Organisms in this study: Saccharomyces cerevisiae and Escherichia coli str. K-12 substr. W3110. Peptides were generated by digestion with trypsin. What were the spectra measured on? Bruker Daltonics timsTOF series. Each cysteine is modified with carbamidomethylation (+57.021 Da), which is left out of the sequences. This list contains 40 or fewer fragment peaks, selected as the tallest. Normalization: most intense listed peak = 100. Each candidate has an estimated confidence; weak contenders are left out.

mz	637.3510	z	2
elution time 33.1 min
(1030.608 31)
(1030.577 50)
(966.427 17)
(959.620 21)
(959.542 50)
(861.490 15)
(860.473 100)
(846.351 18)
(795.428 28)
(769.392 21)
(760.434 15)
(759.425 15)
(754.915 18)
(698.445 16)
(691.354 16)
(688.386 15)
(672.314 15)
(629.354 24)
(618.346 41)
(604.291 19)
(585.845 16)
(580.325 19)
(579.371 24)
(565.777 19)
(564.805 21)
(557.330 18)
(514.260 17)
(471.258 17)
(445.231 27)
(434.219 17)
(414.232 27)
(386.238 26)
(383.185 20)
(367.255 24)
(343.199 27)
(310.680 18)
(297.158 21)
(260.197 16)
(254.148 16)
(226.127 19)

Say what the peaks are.
260.197 y2; 688.386 y6; 759.425 y7; 860.473 y8; 959.542 y9; 1030.577 y10; 414.232 b4; 297.158 b3-H2O; 386.238 a4; 343.199 AVTA internal

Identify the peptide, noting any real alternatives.
DKAVTAAVEELK
Match probability: 99%

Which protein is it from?
Chaperonin GroEL (groEL, P0A6F7, Escherichia coli), residues 121 to 132.